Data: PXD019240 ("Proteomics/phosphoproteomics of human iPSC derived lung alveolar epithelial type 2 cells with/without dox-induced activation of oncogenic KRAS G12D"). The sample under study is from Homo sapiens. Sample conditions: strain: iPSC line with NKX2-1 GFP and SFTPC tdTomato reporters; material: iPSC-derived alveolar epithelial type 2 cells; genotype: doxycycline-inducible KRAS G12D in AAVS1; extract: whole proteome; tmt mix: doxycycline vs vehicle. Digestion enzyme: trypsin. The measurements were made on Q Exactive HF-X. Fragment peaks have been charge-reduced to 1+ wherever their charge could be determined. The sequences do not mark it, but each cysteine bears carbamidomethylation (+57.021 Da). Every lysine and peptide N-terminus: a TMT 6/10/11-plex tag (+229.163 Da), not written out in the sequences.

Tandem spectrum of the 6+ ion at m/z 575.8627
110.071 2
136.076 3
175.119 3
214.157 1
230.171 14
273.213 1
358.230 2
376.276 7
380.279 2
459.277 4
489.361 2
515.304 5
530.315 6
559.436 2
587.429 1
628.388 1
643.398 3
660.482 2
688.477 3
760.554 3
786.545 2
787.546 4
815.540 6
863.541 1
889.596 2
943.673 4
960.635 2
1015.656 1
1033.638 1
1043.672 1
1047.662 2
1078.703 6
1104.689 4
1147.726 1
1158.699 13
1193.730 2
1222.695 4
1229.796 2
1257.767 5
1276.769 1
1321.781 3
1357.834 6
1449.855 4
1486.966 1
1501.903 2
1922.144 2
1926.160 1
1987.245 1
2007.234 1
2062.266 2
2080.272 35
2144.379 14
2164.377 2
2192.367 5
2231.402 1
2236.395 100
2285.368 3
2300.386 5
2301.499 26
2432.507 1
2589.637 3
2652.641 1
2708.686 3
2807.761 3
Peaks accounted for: 376.276 y1 +K | 489.361 y2 +L | 1501.903 y9 | 2708.686 y15 | 2807.761 y16 +V | 358.230 b1 +Q | 459.277 b2 +T | 530.315 b3 +A | 643.398 b4 +L | 110.071 H immonium | 230.171 whole tag
Suggested sequence: QTALVELLKHKPKATEEQLK - very likely, 90%
Formula: C143[13C]20H278N33[15N]5O41; Intensity explained: 13%; Cleavages seen: 8 of 19; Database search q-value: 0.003; Species: Bos taurus; Neutral mass: 3449.133 Da; Order not fixed by the main ion series: E6-K11, P12-Q18